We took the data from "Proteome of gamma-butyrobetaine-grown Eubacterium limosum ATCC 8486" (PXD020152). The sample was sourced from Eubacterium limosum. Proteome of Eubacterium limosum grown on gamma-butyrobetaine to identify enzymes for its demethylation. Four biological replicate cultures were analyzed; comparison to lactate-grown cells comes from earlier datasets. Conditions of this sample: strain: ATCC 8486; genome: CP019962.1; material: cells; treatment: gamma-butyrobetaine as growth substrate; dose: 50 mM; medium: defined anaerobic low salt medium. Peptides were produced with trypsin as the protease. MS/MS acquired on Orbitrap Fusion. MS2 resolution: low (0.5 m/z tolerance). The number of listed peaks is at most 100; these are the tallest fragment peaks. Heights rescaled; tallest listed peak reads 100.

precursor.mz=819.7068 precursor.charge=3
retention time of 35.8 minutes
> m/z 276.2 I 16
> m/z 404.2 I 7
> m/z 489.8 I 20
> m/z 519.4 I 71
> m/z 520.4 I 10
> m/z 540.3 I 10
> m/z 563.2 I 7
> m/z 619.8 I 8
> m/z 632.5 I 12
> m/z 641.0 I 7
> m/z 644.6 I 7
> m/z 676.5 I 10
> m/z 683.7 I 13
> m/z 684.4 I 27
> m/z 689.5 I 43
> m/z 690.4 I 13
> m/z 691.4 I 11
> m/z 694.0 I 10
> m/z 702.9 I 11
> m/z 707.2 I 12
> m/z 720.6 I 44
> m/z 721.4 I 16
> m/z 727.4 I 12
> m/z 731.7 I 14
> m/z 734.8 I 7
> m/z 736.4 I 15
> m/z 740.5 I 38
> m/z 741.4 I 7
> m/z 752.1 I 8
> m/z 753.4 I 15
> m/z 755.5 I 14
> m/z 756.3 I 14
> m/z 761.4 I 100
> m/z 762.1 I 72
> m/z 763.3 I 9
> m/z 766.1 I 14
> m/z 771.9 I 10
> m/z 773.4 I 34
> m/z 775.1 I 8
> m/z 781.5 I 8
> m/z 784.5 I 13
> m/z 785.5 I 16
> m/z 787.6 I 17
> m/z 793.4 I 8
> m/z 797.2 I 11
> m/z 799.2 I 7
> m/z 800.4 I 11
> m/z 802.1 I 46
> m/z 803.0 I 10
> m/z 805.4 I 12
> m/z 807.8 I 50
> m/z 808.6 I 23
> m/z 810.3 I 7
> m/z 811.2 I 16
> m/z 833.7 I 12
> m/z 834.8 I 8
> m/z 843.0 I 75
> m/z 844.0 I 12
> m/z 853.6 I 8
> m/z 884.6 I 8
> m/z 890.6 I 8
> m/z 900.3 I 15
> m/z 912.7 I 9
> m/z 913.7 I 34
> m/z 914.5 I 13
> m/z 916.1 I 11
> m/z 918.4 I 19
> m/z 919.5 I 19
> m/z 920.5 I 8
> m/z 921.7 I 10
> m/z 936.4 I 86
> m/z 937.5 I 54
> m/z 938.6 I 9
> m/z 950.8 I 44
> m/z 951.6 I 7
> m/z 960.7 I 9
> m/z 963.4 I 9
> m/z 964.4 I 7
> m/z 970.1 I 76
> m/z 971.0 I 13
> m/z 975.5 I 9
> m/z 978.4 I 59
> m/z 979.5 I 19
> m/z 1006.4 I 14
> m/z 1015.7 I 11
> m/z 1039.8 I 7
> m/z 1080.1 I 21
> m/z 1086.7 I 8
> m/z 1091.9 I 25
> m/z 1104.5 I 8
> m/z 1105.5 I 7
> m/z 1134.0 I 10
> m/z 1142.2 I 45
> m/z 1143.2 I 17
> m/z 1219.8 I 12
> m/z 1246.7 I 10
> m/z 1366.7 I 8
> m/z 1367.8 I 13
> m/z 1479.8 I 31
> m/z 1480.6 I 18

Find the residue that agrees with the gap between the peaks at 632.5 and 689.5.
The gap equals 57.0 and corresponds to glycine (G), which has a residue mass of 57.0.

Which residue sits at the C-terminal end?
That is arginine (R).

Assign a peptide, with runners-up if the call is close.
ELWESQYPADFIC[Carbamidomethyl]EGIDQTR (0.99)

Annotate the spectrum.
y13^2 = 761.4, b7 = 936.4, b16^2 = 970.1, y14^2 = 843.0, y4 = 519.4, y8 = 978.4, b7 13C = 937.5, b19^2 = 1142.2, y16^2 = 950.8, y6 = 689.5, b12^2 = 740.5, b6 = 773.4, b15^2 = 913.7, b12 = 1479.8, y8^2 = 489.8, y8 13C = 979.5, b12 13C = 1480.6, y2 = 276.2, b6-NH3 = 756.3, b6-H2O = 755.5, y6 13C = 690.4, b10 = 1219.8, y5 = 632.5, y4 13C = 520.4, b4-H2O = 540.3, b11 = 1366.7, y10^2 = 619.8, b9 = 1104.5, y3 = 404.2

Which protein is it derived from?
Isoleucine--tRNA ligase (ileS, A0AAC9W1N0), residues 542 to 561.

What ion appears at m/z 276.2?
The m/z 276.2 peak is y2, meaning the last 2 residues (TR), charge 1+.

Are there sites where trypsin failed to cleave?
No missed sites.

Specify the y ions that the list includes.
y2, y3, y4, y5, y6, y8, y10, y13, y14 and y16.